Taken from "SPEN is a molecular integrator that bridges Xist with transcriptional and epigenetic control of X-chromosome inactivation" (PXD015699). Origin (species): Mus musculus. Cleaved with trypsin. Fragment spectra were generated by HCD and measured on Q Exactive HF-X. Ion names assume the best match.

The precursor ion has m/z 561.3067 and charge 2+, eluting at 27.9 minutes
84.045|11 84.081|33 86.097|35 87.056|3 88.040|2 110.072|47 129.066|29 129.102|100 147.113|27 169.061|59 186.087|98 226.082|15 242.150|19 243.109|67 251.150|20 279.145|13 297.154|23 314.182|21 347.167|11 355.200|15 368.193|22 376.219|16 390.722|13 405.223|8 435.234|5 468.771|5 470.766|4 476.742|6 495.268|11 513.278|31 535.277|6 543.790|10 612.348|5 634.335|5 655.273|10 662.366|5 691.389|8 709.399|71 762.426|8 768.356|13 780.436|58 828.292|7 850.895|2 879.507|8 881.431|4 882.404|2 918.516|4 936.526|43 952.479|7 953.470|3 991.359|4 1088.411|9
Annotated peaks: 147.113 is y1; 376.219 is y3; 513.278 is y4; 612.348 is y5; 709.399 is y6; 355.200 is y6^2; 780.436 is y7; 390.722 is y7^2; 879.507 is y8; 936.526 is y9; 468.771 is y9^2; 186.087 is b2; 243.109 is b3; 129.102 is y1-18; 495.268 is y4-18; 691.389 is y6-18; 762.426 is y7-18; 918.516 is y9-18; 169.061 is b2-17; 226.082 is b3-17; 405.223 is internal APVH; 435.234 is internal PVHT; 84.045 is imm(Q-17); 84.081 is imm(K-17); 110.072 is imm(H)
Peptide call: GQGVAPVHTQK
Reliability: confident, 99%
Also possible: n/a
Elemental formula: C48H80N16O15; Precursor error: -0.1 ppm; Intensity explained: 72%; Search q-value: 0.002; Organism: Mus musculus; Specificity: one end was not made by the enzyme